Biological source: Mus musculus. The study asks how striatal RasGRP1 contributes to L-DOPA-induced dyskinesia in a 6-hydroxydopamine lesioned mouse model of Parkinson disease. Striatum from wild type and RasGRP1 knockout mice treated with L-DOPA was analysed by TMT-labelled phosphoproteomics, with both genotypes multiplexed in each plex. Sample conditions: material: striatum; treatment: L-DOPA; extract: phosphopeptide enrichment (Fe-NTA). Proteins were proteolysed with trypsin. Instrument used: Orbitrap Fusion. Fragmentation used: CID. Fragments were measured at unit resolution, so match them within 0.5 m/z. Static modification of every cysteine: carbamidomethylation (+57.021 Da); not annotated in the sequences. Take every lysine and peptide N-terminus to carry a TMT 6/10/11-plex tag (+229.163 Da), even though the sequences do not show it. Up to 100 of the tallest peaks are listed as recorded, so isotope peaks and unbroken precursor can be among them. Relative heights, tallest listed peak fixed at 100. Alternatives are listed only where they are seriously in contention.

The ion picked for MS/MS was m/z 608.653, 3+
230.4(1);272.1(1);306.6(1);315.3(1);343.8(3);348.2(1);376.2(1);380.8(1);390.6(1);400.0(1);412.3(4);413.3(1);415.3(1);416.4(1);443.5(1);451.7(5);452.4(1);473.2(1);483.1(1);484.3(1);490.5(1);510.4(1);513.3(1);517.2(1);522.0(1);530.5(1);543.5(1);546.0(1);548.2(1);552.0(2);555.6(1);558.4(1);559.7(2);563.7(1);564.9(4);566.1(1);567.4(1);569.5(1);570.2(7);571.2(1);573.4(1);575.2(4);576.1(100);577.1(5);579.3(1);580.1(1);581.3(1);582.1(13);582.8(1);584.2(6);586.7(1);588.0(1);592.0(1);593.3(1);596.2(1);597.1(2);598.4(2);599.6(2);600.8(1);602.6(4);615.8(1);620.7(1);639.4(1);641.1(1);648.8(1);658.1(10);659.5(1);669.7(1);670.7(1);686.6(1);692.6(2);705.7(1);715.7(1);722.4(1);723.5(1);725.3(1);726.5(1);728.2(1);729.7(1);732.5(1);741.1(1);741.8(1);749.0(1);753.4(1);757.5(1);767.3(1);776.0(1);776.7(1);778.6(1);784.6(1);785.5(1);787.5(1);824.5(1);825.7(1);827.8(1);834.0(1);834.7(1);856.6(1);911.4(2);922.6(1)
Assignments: y4²⁺ 343.8, y6²⁺ 451.7, y8²⁺ 564.9, y9²⁺ 658.1, b7²⁺ 570.2, b2-H3PO4 412.3, precursor-H3PO4³⁺ 576.1, b2-H3PO4 M+1 413.3
Peptide call: LS[Phospho]WPESEGKPR (prob. 99%)
Mods: phosphorylation on S2; Molecular formula: C73[13C]8H129N18[15N]2O25P; Explained intensity: 60%; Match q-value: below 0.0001; Source protein: Arf-GAP with GTPase, ANK repeat and PH domain-containing protein 2 (Agap2, Q3UHD9); Observed mass: 1822.937 Da; Order not fixed by the main ion series: L1-S2, P4-E5, S6-E7, G8-R11